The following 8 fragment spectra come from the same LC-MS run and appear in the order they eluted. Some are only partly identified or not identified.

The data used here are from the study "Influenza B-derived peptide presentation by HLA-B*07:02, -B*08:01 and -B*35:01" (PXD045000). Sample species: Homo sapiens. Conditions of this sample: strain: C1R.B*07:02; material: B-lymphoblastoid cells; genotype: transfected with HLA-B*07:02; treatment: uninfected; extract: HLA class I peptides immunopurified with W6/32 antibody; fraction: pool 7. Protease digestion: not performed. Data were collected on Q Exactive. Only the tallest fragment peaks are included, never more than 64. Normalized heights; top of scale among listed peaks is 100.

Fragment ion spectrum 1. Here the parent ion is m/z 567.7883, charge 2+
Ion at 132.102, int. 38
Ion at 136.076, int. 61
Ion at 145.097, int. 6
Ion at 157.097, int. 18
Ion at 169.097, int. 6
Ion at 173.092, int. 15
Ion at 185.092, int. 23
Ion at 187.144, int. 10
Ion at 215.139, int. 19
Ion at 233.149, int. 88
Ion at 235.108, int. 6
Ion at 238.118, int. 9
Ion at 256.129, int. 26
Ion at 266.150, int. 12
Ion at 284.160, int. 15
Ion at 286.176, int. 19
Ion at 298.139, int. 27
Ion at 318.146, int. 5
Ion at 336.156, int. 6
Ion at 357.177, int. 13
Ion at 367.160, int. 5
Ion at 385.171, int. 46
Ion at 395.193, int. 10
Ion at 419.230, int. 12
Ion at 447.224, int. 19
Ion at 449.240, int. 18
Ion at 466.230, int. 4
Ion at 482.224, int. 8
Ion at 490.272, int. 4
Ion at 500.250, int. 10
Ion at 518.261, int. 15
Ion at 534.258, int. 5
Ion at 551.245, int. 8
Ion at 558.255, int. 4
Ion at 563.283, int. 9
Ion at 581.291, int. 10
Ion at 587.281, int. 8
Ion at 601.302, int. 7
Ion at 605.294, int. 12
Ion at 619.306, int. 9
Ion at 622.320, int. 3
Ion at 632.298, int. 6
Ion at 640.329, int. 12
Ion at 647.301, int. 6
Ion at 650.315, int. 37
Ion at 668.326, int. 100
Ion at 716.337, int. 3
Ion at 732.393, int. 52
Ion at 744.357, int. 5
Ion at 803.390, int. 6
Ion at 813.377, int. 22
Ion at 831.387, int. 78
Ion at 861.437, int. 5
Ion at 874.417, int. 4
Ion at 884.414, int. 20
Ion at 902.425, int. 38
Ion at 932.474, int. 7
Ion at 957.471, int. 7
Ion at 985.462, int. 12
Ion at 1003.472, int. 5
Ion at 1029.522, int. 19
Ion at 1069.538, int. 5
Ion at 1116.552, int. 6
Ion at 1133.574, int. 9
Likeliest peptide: SPAEPSVYATL
ID confidence: 99%
Alternative assignments: -
What each peak is: 132.102 -> y1+, 136.076 -> immonium Y, 145.097 -> int. AT-CO, 157.097 -> a2+, 169.097 -> int. PA, 173.092 -> int. AT, 185.092 -> b2+, 215.139 -> y2-H2O+, 233.149 -> y2+, 235.108 -> int. YA, 238.118 -> b3-H2O+, 256.129 -> b3+, 266.150 -> int. PSV-H2O, 284.160 -> int. PSV, 286.176 -> y3-H2O+, 298.139 -> int. PAE, 318.146 -> int. YAT-H2O, 336.156 -> int. YAT, 357.177 -> a4+, 367.160 -> b4-H2O+, 385.171 -> b4+, 395.193 -> int. PAEP, 447.224 -> int. PSVY, 449.240 -> y4-H2O+, 482.224 -> b5+, 518.261 -> int. PSVYA, 551.245 -> b6-H2O+, 581.291 -> int. PAEPSV, 619.306 -> int. PSVYAT, 640.329 -> a7+, 650.315 -> b7-H2O+, 668.326 -> b7+, 732.393 -> y7-H2O+, 803.390 -> a8+, 813.377 -> b8-H2O+, 831.387 -> b8+, 861.437 -> y8-H2O+, 884.414 -> b9-H2O+, 902.425 -> b9+, 932.474 -> y9-H2O+, 985.462 -> b10-H2O+, 1003.472 -> b10+, 1029.522 -> y10-H2O+

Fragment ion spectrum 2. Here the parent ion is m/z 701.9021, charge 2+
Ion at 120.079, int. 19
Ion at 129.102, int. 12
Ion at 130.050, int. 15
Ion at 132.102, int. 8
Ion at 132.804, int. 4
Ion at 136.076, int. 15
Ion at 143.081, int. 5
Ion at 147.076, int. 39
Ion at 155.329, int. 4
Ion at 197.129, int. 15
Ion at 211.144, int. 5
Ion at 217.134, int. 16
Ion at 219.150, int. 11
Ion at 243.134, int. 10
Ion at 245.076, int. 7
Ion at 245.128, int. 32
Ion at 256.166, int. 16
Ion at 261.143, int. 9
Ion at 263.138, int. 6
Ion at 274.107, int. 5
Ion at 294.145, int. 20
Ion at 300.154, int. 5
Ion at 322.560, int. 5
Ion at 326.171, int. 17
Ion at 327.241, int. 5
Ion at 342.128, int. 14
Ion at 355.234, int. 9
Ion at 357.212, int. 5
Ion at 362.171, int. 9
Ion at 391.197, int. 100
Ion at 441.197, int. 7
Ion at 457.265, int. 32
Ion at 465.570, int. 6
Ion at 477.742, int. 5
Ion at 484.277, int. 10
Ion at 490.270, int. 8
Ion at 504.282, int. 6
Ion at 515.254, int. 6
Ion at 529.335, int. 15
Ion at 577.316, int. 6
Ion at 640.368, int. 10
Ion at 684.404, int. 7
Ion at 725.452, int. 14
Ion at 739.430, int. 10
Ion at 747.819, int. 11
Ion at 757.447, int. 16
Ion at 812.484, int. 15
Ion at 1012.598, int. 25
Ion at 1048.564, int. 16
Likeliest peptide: AAIVEKLSSLPFQ
ID confidence: 99%
Alternative assignments: -
What each peak is: 120.079 -> immonium F, 130.050 -> y1-NH3+, 143.081 -> b2+, 147.076 -> y1+, 211.144 -> int. LP, 217.134 -> int. PF-CO, 245.128 -> int. PF, 256.166 -> b3+, 294.145 -> y2+, 327.241 -> a4+, 355.234 -> b4+, 357.212 -> int. VEK, 391.197 -> y3+, 484.277 -> b5+, 504.282 -> y4+, 725.452 -> b7+, 812.484 -> b8+, 1012.598 -> b10+, 1048.564 -> y9+

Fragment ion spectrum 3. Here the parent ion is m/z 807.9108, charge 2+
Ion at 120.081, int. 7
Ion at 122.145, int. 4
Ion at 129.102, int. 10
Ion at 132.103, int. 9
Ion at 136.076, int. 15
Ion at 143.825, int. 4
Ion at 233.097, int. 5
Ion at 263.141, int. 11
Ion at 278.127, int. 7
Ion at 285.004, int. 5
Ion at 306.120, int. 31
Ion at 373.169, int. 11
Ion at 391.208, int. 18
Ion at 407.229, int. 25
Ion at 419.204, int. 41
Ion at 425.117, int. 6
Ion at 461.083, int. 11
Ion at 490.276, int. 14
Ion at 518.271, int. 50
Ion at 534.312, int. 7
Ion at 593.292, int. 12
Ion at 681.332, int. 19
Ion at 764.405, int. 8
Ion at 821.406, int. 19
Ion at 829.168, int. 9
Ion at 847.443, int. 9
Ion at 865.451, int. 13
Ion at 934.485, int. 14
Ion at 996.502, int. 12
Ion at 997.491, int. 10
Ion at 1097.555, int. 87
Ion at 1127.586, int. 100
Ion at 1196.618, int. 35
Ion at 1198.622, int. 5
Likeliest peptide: (pyro)-QGHLVYLLDGEPYK
ID confidence: 99%
Alternative assignments: -
What each peak is: 129.102 -> y1-H2O+, 136.076 -> immonium Y, 263.141 -> int. VY, 278.127 -> a3+, 306.120 -> b3+, 391.208 -> a4+, 407.229 -> y3+, 419.204 -> b4+, 490.276 -> a5+, 518.271 -> b5+, 593.292 -> y5+, 681.332 -> b6+, 821.406 -> y7+, 934.485 -> y8+, 1097.555 -> y9+, 1196.618 -> y10+

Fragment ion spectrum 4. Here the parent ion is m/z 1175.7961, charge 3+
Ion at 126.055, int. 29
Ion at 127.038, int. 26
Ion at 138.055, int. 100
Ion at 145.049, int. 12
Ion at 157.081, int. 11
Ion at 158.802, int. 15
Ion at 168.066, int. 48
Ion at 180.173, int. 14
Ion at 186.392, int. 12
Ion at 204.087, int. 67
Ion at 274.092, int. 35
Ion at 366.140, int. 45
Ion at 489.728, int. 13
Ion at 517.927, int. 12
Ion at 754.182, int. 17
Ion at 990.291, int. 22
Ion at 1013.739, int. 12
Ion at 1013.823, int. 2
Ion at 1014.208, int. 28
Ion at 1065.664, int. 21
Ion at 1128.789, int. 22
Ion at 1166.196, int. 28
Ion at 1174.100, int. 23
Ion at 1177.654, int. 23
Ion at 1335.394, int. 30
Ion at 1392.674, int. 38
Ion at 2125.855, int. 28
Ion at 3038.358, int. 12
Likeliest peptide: not identified

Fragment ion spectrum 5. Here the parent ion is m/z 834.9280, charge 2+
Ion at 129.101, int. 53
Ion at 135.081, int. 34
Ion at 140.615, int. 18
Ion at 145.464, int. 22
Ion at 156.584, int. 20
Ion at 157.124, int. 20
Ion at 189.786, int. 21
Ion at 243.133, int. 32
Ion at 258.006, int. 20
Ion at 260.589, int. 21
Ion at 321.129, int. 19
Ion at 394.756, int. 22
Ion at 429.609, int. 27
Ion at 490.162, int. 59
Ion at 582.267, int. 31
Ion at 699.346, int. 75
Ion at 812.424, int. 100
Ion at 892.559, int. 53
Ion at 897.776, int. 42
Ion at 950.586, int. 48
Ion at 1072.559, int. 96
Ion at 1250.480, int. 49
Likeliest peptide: not identified

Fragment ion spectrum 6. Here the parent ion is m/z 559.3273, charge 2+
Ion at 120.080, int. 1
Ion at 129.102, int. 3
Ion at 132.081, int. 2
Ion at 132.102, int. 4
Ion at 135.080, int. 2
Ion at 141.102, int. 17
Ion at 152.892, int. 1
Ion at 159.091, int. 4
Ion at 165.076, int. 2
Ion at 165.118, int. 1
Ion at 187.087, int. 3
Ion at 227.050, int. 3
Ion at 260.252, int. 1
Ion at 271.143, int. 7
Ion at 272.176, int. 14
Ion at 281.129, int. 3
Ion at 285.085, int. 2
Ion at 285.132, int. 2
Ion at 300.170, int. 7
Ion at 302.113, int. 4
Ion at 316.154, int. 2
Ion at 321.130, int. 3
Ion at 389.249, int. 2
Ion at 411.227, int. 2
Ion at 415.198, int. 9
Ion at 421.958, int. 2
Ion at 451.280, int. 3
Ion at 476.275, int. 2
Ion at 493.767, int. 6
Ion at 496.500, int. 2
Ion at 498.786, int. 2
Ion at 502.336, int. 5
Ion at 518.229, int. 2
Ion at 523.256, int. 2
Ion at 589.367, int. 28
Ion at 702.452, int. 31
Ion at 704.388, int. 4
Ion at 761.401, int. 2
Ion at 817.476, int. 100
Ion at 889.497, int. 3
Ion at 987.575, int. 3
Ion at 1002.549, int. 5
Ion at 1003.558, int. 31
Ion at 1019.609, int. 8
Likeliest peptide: unknown

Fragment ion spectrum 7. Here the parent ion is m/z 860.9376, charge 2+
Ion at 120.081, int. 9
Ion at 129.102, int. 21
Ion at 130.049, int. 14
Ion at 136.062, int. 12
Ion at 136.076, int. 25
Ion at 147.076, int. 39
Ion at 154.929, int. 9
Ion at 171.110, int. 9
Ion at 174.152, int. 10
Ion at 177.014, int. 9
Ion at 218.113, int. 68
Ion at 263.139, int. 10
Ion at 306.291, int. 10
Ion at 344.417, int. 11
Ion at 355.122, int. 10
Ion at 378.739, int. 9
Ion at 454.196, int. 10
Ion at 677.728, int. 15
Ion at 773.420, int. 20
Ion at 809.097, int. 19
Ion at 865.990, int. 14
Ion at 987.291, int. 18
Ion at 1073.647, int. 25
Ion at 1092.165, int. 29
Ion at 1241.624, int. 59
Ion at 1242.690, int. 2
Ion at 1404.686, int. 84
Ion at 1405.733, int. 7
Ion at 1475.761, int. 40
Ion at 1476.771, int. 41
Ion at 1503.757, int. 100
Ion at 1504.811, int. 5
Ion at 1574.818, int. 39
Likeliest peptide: (pyro)-QDAGVAVLRAYNYVAQ
ID confidence: 90%
Alternative assignments: -
What each peak is: 130.049 -> y1-NH3+, 136.076 -> immonium Y, 147.076 -> y1+, 218.113 -> y2+, 263.139 -> int. YV, 355.122 -> b4+, 454.196 -> b5+, 1241.624 -> b12+, 1404.686 -> b13+, 1475.761 -> a14+, 1476.771 -> a14+ isotope, 1503.757 -> b14+

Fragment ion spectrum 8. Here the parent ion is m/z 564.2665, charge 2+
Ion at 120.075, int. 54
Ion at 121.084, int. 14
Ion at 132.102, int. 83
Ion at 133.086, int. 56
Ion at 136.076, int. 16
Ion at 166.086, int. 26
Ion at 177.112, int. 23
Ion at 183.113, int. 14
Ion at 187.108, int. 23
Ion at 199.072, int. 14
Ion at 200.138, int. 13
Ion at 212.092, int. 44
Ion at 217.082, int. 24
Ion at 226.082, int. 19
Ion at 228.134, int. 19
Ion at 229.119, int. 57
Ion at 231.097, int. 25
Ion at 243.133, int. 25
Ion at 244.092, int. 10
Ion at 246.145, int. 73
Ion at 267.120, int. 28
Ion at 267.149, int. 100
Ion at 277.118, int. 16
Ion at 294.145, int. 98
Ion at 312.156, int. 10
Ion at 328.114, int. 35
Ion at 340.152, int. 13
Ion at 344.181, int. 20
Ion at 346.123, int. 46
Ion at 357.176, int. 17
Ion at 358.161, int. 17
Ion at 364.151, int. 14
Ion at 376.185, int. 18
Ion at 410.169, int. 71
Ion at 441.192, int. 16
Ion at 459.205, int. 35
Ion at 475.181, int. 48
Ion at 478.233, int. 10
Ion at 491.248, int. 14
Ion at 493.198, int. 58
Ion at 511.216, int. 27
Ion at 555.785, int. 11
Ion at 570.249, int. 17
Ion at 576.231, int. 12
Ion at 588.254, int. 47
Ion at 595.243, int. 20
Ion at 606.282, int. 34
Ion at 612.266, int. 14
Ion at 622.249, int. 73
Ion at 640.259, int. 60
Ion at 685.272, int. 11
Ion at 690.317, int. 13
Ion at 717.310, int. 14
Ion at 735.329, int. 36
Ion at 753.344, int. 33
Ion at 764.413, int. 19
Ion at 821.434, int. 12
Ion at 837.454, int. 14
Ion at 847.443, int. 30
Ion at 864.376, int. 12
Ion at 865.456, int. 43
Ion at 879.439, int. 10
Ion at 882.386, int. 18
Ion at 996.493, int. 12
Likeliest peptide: FFDTELENL
ID confidence: 95%
Alternative assignments: -
What each peak is: 132.102 -> y1+, 228.134 -> y2-H2O+, 229.119 -> y2-NH3+, 246.145 -> y2+, 267.149 -> a2+, 328.114 -> int. DTE-H2O, 344.181 -> int. TEL, 346.123 -> int. DTE, 357.176 -> y3-H2O+, 358.161 -> y3-NH3+, 364.151 -> int. FDT, 410.169 -> b3+, 459.205 -> int. DTEL, 511.216 -> b4+, 612.266 -> a5+, 622.249 -> b5-H2O+, 640.259 -> b5+, 735.329 -> b6-H2O+, 753.344 -> b6+, 864.376 -> b7-H2O+, 882.386 -> b7+